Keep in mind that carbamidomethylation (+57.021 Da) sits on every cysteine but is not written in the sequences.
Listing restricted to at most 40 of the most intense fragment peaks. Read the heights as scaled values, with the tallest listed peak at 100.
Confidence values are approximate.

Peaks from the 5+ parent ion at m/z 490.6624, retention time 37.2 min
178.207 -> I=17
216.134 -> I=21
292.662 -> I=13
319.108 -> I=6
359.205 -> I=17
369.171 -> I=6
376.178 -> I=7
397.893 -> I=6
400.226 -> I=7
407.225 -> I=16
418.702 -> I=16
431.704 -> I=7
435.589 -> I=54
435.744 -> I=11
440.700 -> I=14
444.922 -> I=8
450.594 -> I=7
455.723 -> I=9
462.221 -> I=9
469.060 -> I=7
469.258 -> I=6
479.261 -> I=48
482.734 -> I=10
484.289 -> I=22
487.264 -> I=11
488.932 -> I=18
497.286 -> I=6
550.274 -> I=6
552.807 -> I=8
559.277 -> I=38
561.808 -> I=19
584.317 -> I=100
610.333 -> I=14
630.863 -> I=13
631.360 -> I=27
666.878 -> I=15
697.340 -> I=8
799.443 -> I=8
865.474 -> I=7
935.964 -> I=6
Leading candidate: VRVEFPHKEPLCSASKPGAPSR
Posterior probability: 99%
Explained intensity: 67%
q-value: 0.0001
Measured neutral mass: 2448.276 Da
Annotation: internal SK = 216.134 | y6++ = 292.662 | internal CSA = 319.108 | y3 = 359.205 | y8++ = 400.226 | b10+++ = 407.225 | y9++ = 435.744 | b11+++ = 444.922 | y5-H2O = 469.258 | y10++ = 479.261 | b4 = 484.289 | y5 = 487.264 | b8++ = 497.286 | y11-H2O++ = 550.274 | b9-H2O++ = 552.807 | y11++ = 559.277 | b9++ = 561.808 | y6 = 584.317 | b10++ = 610.333 | b5 = 631.360 | b11++ = 666.878 | y8 = 799.443 | b7 = 865.474

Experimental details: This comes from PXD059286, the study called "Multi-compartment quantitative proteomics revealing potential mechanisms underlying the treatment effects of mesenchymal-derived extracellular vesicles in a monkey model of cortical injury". Taxonomy: Macaca mulatta. Conditions of this sample: material: depleted plasma; health: cortical injury of primary motor cortex; time: 14 days after injury (before second infusion). The peptides result from digestion with trypsin. Spectra were recorded on Orbitrap Fusion Lumos using HCD fragmentation.